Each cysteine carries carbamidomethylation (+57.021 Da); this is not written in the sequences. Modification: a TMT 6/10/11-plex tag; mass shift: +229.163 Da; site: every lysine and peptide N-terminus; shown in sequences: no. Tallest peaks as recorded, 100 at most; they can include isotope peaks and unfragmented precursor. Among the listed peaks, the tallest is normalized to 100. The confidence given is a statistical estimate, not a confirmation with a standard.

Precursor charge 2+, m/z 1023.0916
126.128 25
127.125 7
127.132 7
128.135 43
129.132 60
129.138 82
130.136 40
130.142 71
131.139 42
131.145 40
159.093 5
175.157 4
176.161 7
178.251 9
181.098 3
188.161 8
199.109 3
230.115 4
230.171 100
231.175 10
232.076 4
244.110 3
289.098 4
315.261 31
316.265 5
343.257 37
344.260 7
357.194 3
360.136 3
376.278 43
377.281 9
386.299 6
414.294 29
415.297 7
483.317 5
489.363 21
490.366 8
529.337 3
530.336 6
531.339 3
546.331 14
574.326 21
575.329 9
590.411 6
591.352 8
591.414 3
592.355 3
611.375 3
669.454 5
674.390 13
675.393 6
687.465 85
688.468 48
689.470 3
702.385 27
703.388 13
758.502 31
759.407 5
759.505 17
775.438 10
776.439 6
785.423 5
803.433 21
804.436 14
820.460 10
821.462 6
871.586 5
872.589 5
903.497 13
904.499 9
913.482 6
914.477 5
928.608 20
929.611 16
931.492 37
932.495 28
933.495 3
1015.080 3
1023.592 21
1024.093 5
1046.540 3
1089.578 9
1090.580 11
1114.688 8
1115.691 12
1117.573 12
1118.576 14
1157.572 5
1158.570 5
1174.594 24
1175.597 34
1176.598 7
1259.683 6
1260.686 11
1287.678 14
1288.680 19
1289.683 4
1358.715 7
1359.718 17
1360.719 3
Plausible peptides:
* IACQTQWGLAPTLK, confident
PTMs: only the fixed ones
Mass error: +6.9 ppm
Cleavages seen: 13 of 13
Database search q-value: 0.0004
Protein match: 4Fe-4S ferredoxin iron-sulfur binding domain protein (Dhaf_1510, B8FP37)
Measured neutral mass: 2044.169 Da
Stretches of unproven order: none
Peak assignments:
126.128 → reporter ion
127.125 → reporter ion
127.132 → reporter ion
128.135 → reporter ion
129.132 → reporter ion
129.138 → reporter ion
130.136 → reporter ion
130.142 → reporter ion
131.139 → reporter ion
131.145 → reporter ion
159.093 → immonium W
181.098 → PT-H2O internal
199.109 → PT internal
230.115 → QT internal
230.171 → intact tag
231.175 → intact tag 13C
232.076 → AC internal
244.110 → WG internal
289.098 → CQ internal
315.261 → a1
316.265 → a1 13C
343.257 → b1
344.260 → b1 13C
357.194 → WGL internal
360.136 → ACQ internal
376.278 → y1
377.281 → y1 13C
386.299 → a2
414.294 → b2
415.297 → b2 13C
489.363 → y2
490.366 → y2 13C
546.331 → a3
574.326 → b3
575.329 → b3 13C
590.411 → y3
591.414 → y3 13C
669.454 → y4-H2O
674.390 → a4
675.393 → a4 13C
687.465 → y4
688.468 → y4 13C
689.470 → y4 13C2
702.385 → b4
703.388 → b4 13C
758.502 → y5
759.505 → y5 13C
775.438 → a5
776.439 → a5 13C
785.423 → b5-H2O
803.433 → b5
804.436 → b5 13C
871.586 → y6
872.589 → y6 13C
903.497 → a6
904.499 → a6 13C
913.482 → b6-H2O
928.608 → y7
929.611 → y7 13C
931.492 → b6
932.495 → b6 13C
933.495 → b6 13C2
1089.578 → a7
1090.580 → a7 13C
1114.688 → y8
1117.573 → b7
1118.576 → b7 13C
1157.572 → b8-NH3
1158.570 → b8-NH3 13C
1174.594 → b8
1175.597 → b8 13C
1176.598 → b8 13C2
1259.683 → a9
1287.678 → b9
1288.680 → b9 13C
1289.683 → b9 13C2
1358.715 → b10

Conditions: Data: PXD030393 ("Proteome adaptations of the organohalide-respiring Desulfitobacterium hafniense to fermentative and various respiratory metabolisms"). Derived from Desulfitobacterium hafniense DCB-2. Conditions of this sample: strain: DCB-2; material: cells; extract: OFF-Gel peptide fraction; fraction: 12. Proteolysis was carried out with trypsin. Peptides were fragmented with HCD and the spectra were recorded on Orbitrap Fusion Lumos.